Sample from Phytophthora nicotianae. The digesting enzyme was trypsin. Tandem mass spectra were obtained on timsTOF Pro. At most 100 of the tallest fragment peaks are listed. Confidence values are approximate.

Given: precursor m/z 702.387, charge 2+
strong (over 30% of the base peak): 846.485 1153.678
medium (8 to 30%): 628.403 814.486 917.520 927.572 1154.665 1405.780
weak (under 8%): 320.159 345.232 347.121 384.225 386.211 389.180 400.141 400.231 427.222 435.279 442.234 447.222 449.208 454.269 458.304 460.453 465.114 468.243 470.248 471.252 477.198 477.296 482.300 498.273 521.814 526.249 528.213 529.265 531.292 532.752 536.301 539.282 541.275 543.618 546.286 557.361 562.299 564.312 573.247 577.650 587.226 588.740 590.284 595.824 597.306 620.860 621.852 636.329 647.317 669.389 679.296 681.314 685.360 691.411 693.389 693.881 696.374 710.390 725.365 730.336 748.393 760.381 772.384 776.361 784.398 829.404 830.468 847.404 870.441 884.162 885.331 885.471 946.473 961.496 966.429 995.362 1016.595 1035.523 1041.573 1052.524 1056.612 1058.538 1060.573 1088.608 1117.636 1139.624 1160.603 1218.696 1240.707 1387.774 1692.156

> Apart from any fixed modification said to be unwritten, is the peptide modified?
No modification to report.

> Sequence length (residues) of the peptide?
A total of 12 residues.

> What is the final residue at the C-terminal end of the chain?
That is lysine (K).

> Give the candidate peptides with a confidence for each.
YSPELWAVLPTK
Chance of being right: 99%
Competing matches: none in contention

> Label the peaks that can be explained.
a3 at 320.159 | int(SPEL) at 427.222 | a4 at 449.208 | y4 at 458.304 | b4 at 477.198 | y5 at 557.361 | b5 at 590.284 | int(PELWA) at 597.306 | y11++ at 620.860 | y6 at 628.403 | parent-H2O++ at 693.389 | parent-NH3++ at 693.881 | int(PELWAV) at 696.374 | b6 at 776.361 | y7 at 814.486 | b7-H2O at 829.404 | b7 at 847.404 | y8 at 927.572 | b8 at 946.473 | y9 at 1056.612 | y10 at 1153.678 | y11 at 1240.707
Another precursor seems to contribute: WTTVAPSVLFQR (2+, m/z 702.89): y7 at 846.485 | y8 at 917.520 | y9 at 1016.595 | y10 at 1117.636 | y11 at 1218.696